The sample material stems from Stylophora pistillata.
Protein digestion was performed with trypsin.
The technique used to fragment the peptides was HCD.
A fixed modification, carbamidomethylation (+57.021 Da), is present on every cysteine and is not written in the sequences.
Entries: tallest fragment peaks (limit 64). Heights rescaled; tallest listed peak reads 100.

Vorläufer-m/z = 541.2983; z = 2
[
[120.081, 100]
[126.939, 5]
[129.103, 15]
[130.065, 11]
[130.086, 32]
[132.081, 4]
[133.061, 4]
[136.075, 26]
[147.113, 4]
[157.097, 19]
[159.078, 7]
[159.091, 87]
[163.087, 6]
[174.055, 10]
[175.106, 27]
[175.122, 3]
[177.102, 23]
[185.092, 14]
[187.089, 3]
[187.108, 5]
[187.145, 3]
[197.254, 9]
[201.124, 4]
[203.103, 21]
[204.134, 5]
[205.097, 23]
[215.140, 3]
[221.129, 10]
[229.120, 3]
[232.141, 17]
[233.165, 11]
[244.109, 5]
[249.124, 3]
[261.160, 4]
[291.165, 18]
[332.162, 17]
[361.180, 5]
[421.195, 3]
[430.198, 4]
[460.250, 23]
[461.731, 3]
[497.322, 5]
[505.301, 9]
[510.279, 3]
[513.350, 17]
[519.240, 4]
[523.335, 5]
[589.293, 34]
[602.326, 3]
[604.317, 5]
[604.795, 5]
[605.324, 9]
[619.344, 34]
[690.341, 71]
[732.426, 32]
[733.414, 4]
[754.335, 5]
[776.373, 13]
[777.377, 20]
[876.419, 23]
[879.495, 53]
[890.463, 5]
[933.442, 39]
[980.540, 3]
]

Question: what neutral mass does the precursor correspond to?
Multiplying (m/z − 1.00728) by 2 gives a neutral mass of 1080.582 Da.

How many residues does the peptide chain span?
Residues: 10.

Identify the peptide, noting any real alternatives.
TTFLNTLSGK
Certainty: 0.99
Other possibilities: nothing close

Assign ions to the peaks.
120.081 immonium F, 129.103 y1-H2O, 130.086 y1-NH3, 147.113 y1, 175.106 a2, 185.092 b2-H2O, 187.108 y2-NH3, 203.103 b2, 204.134 y2, 291.165 y3, 332.162 b3-H2O, 505.301 y5, 619.344 y6, 732.426 y7, 879.495 y8, 980.540 y9

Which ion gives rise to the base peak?
Peak m/z 120.081 -> immonium F: the immonium ion of phenylalanine.

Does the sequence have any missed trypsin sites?
There are none.

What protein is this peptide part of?
Putative white-brown complex-like protein 30 (WBC30, A0A2B4RK32), residues 347 to 356.